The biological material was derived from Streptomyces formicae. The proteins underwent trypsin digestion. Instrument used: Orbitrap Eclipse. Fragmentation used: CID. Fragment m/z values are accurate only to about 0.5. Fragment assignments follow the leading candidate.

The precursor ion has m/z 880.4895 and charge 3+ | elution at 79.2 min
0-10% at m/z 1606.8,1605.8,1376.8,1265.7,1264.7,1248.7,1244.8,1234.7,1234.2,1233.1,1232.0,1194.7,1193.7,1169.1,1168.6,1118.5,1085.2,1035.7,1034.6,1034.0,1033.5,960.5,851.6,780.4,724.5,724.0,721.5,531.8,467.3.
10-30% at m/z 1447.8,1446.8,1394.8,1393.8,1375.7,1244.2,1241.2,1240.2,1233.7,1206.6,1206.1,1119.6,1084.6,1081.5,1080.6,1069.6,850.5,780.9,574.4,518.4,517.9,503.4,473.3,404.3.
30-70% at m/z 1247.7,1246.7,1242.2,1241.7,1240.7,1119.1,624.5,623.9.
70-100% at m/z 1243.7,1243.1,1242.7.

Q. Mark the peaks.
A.
m/z 473.3: y5
m/z 1034.6: y7 +K(+304.21)E
m/z 517.9: y7++
m/z 1246.7: y9 +PD
m/z 623.9: y9++
m/z 1375.7: y10 +E
m/z 1446.8: y11 +A
m/z 724.0: y11++
m/z 780.9: y12++ +I
m/z 960.5: y15++ +ETE
m/z 1034.0: y16++ +F
m/z 1119.1: y18++ +VA
m/z 404.3: b1 +(+304.21)-V
m/z 503.4: b2 +V
m/z 574.4: b3 +A
m/z 721.5: b4 +F
m/z 850.5: b5 +E
m/z 1080.6: b7 +TE
m/z 1193.7: b8 +I
m/z 1264.7: b9 +A
m/z 1393.8: b10 +E
m/z 1605.8: b12 +PD
m/z 1084.6: b14++ +K(+304.21)E
m/z 1233.1: b18++
m/z 851.6: b5 iso1
m/z 1081.5: b7 iso1
m/z 1247.7: y9 iso1
m/z 1265.7: b9 iso1
m/z 1376.8: y10 iso1
m/z 1447.8: y11 iso1

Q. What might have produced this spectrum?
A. (+304.21)-VVAFETEIAEPDK(+304.21)EGGALR [0.99]

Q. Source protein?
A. Putative citrate synthase 2 (KY5_3574, A0A291QAD6), residues 11 to 29.

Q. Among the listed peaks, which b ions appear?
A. b1, b2, b3, b4, b5, b7, b8, b9, b10, b12, b14 and b18.

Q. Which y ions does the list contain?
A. y5, y7, y9, y10, y11, y12, y15, y16 and y18.